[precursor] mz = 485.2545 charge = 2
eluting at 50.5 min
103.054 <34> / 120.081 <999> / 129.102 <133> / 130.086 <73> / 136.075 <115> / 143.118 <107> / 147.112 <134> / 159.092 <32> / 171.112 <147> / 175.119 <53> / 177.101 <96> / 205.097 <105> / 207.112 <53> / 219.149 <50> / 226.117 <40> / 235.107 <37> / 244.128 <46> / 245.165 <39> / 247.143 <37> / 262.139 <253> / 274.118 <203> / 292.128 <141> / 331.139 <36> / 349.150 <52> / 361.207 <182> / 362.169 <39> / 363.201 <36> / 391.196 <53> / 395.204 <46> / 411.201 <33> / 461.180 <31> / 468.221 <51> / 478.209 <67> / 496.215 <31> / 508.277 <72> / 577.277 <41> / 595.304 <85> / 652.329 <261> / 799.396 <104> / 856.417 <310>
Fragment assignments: 147.11 y1, 262.14 y2, 361.21 y3, 508.28 y4, 595.30 y5, 652.33 y6, 799.40 y7, 856.42 y8, 171.11 b2, 129.10 y1-18, 130.09 y1-17, 244.13 y2-18, 391.20 y7-18^2+, 143.12 a2, 177.10 int GF-28, 205.10 int GF, 207.11 int SF-28, 219.15 int FV-28, 235.11 int SF, 247.14 int FV, 274.12 int FGS-18, 292.13 int FGS, 349.15 int GFGS, 362.17 int FVD, 120.08 F immonium
Rank 1: IGFGSFVDK (confident)
Modifications: none | Elemental formula: C46H68N10O13 | Calculated monoisotopic mass: 968.4967 Da | Mass error: -2.4 ppm | Bonds covered: 8 of 8 | Neutral mass: 968.494 Da

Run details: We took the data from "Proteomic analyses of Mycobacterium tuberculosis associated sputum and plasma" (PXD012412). Organisms in this study: Mycobacterium tuberculosis and Homo sapiens. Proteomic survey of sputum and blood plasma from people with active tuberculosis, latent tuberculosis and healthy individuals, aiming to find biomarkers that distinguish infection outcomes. Sample conditions: extract: FASP tryptic digest. The peptides come from proteins digested with trypsin. The fragmentation method was HCD, and the measurements were made on Q Exactive.